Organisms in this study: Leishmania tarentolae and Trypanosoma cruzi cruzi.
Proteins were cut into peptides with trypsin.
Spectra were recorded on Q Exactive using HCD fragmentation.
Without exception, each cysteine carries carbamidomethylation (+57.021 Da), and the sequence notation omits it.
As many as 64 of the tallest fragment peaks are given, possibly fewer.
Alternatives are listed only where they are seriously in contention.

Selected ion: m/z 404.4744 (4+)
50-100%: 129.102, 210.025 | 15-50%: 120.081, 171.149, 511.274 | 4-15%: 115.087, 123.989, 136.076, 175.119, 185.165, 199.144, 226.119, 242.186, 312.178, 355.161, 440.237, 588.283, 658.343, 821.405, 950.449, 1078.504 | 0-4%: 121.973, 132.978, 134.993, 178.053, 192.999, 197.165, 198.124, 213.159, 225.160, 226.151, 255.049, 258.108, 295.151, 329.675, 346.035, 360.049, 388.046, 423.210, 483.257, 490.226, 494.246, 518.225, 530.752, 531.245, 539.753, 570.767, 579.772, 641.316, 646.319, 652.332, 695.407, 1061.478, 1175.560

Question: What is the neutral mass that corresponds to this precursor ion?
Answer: 1613.868 Da, which is the difference m/z − 1.00728 multiplied by 4.

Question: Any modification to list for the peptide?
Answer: Nope.

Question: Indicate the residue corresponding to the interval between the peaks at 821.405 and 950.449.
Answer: A difference of 129.044 is observed; it matches glutamate (E), residue mass 129.043.

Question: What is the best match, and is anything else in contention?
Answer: VVLKPQEYFAQHR [very high, 99%]

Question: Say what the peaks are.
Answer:
y1 +R: 175.119
y2 +H: 312.178
y3 +Q: 440.237
y4 +A: 511.274
y5 +F: 658.343
y5++: 329.675
y6 +Y: 821.405
y7 +E: 950.449
y8 +Q: 1078.504
y8++: 539.753
y9 +P: 1175.560
y9++: 588.283
y10++ +K: 652.332
b2 +VV: 199.144
y2-NH3: 295.151
y3-NH3: 423.210
y4-NH3: 494.246
y5-NH3: 641.316
y8-NH3: 1061.478
y8-H2O++: 530.752
y8-NH3++: 531.245
y9-NH3++: 579.772
a2: 171.149
VL-CO internal: 185.165
PQ-CO internal: 198.124
VL internal: 213.159
PQ internal: 226.119
LK internal: 242.186
QE internal: 258.108
PQE internal: 355.161
KPQE internal: 483.257
PQEY internal: 518.225
immonium F: 120.081
immonium Y: 136.076

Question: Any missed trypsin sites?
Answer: There are none.

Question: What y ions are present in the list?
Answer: y1, y2, y3, y4, y5, y6, y7, y8, y9 and y10.